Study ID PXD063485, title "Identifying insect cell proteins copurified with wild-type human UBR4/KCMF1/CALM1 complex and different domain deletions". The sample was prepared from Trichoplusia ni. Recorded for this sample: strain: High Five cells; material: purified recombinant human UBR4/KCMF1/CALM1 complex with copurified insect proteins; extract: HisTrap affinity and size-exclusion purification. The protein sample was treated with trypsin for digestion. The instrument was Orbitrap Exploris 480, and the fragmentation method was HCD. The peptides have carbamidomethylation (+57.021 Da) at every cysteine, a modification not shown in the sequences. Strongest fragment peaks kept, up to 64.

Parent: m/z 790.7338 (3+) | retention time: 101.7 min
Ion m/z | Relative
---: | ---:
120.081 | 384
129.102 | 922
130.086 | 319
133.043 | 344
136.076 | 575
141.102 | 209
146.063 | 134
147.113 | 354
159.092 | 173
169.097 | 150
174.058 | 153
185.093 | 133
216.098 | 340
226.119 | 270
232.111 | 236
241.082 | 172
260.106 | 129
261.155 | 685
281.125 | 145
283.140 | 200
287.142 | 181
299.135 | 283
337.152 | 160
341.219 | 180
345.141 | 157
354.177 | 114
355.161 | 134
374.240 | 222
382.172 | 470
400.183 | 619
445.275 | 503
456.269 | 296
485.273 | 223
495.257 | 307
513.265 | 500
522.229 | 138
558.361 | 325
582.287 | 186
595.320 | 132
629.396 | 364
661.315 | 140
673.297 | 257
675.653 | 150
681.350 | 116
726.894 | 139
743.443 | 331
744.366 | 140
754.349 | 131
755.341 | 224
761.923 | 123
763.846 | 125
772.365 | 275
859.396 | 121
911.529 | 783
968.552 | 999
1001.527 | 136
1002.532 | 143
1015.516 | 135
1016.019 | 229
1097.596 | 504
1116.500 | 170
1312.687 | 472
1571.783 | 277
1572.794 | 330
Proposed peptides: {"[+42.0106]-MIPSNTICVSQEGPANALALNK": "confident, 99%"}
PTMs: acetylation on the N-terminus; Precursor mass error: +3.2 ppm; Protein match: GATOR2 complex protein WDR24 (LOC113502209, A0A7E5WFI7); Residues: 1-22; Taxon: Trichoplusia ni; Precursor neutral mass: 2369.180 Da
Marked peaks:
129.102 → y1-H2O
130.086 → y1-NH3
133.043 → immonium C(cam)
146.063 → a1
147.113 → y1
174.058 → b1
226.119 → internal-GPA
261.155 → y2
281.125 → internal-PSN-H2O
283.140 → internal-PAN
287.142 → b2
299.135 → internal-PSN
345.141 → internal-SQE
354.177 → internal-PANA
355.161 → internal-EGPA
374.240 → y3
400.183 → internal-PSNT
445.275 → y4
456.269 → y9++
513.265 → internal-PSNTI
558.361 → y5
629.396 → y6
673.297 → internal-PSNTIC
743.443 → y7
911.529 → y9
968.552 → y10
1097.596 → y11
1312.687 → y13
1571.783 → y15
1572.794 → y15 isotope